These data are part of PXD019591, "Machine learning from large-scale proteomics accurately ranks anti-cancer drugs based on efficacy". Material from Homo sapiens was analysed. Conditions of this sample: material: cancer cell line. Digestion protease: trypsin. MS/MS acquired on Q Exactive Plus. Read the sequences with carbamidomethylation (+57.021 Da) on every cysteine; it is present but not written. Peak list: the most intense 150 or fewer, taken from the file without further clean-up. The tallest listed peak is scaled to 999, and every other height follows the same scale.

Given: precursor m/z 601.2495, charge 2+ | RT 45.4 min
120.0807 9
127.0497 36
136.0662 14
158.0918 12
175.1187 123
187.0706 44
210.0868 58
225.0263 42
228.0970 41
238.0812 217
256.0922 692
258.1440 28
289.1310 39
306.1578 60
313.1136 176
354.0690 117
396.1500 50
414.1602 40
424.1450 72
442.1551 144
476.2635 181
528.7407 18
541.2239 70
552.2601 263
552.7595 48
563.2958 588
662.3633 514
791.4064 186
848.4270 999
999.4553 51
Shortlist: {"S(+79.97)GEGEVSGLMR": 0.99}
Share of listed intensity explained: 88%; Cleavages seen: 8 of 10; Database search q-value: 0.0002; Source protein: Transcription intermediary factor 1-beta (TRIM28, Q13263); Organism: Homo sapiens; Observed mass: 1200.484 Da; Residues the ladder does not order: S1-G2, G8-L9
Fragment annotation:
| m/z | ion |
|---|---|
| 175.1187 | y1 |
| 306.1578 | y2 |
| 476.2635 | y4 |
| 563.2958 | y5 |
| 662.3633 | y6 |
| 791.4064 | y7 |
| 848.4270 | y8 |
| 225.0263 | b2 |
| 354.0690 | b3 |
| 158.0918 | y1-NH3 |
| 289.1310 | y2-NH3 |
| 127.0497 | b2-H3PO4 |
| 256.0922 | b3-H3PO4 |
| 313.1136 | b4-H3PO4 |
| 442.1551 | b5-H3PO4 |
| 541.2239 | b6-H3PO4 |
| 552.2601 | parent-H3PO4++ |
| 187.0706 | GE internal |
| 258.1440 | SGL internal |
| 552.7595 | parent-H3PO4++ M+1 |